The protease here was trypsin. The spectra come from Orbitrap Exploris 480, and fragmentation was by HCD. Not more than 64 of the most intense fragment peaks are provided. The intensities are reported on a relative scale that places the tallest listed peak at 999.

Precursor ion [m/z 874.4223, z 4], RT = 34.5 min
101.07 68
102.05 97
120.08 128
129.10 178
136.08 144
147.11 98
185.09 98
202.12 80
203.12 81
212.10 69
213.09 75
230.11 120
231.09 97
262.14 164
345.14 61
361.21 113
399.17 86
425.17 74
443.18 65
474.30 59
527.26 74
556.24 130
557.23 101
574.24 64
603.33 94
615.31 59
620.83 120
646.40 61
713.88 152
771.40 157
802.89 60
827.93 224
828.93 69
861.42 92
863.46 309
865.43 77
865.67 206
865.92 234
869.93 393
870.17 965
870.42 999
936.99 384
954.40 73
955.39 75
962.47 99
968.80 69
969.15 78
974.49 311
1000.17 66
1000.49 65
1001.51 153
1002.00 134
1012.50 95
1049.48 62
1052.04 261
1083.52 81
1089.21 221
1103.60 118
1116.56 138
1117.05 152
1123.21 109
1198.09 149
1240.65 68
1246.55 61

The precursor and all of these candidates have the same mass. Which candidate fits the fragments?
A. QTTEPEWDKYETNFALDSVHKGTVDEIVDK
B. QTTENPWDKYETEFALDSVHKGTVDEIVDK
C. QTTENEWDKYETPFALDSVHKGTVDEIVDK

Candidate B. The number of matched b and y ions is 16 for A, 22 for B and 18 for C.

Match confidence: 99%
Identified fragments: 147.11 [y(1)] | 262.14 [y(2)] | 361.21 [y(3)] | 474.30 [y(4)] | 603.33 [y(5)] | 1103.60 [y(10)] | 1240.65 [y(11)] | 620.83 [y(11)++] | 713.88 [y(13)++] | 771.40 [y(14)++] | 827.93 [y(15)++] | 863.46 [y(16)++] | 936.99 [y(17)++] | 1001.51 [y(18)++] | 1052.04 [y(19)++] | 1116.56 [y(20)++] | 1198.09 [y(21)++] | 974.49 [y(25)+++] | 1012.50 [y(26)+++] | 1089.21 [y(28)+++] | 230.11 [b(2)] | 574.24 [b(5)] | 129.10 [y(1)-H2O] | 212.10 [b(2)-H2O] | 213.09 [b(2)-NH3] | 443.18 [b(4)-NH3] | 556.24 [b(5)-H2O] | 557.23 [b(5)-NH3] | 954.40 [b(8)-H2O] | 955.39 [b(8)-NH3] | 1246.55 [b(10)-NH3] | 101.07 [a(1)] | 202.12 [a(2)] | 869.93 [precursor-H2O++++] | 870.17 [precursor-NH3++++] | 345.14 [int TEN] | 399.17 [int PWD] | 527.26 [int PWDK] | 102.05 [E immonium] | 120.08 [F immonium] | 136.08 [Y immonium] | 870.42 [precursor-NH3++++ 13C]